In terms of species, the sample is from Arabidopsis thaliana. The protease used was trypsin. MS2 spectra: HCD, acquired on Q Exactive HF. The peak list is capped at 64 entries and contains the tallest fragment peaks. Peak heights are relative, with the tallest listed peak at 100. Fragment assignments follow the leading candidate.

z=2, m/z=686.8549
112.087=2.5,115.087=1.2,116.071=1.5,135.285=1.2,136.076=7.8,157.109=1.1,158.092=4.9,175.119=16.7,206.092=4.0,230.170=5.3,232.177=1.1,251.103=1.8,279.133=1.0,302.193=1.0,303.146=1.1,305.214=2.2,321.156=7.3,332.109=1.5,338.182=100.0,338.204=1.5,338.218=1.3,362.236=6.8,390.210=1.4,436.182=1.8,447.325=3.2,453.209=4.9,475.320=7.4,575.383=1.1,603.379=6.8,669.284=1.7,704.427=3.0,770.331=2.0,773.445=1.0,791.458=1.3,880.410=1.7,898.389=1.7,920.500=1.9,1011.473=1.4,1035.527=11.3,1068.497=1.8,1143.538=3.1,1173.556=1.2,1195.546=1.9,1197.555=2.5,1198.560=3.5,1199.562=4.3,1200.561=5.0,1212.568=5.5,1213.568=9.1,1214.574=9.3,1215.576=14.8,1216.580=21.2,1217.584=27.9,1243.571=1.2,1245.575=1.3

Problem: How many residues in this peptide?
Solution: Length: 9 residues.

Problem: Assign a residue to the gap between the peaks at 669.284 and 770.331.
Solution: The observed gap, 101.047, agrees with the residue mass of threonine (T), 101.048.

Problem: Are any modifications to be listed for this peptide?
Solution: Yes, it has a TMTpro tag on the N-terminus.

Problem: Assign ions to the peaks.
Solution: 175.119 is y(1); 338.182 is y(2); 453.209 is y(3); 669.284 is y(5); 770.331 is y(6); 898.389 is y(7); 1011.473 is y(8); 362.236 is b(1); 475.320 is b(2); 603.379 is b(3); 704.427 is b(4); 791.458 is b(5); 920.500 is b(6); 1035.527 is b(7); 157.109 is y(1)-H2O; 158.092 is y(1)-NH3; 321.156 is y(2)-NH3; 436.182 is y(3)-NH3; 773.445 is b(5)-H2O; 447.325 is a(2); 575.383 is a(3); 332.109 is int. SED; 112.087 is imm(R-NH3); 136.076 is imm(Y); 305.214 is whole tag

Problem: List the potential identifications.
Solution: (+304.21)-GIQTSEDYR
How sure: 99%
Could also be: nothing close

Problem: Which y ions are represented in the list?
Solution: y1, y2, y3, y5, y6, y7 and y8.

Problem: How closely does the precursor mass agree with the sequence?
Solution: A theoretical m/z of 686.8550 puts the error at -0.2 ppm.

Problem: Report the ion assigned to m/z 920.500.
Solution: Assignment for m/z 920.500: b(6), i.e. the first 6 residues (GIQTSE), charge 1+.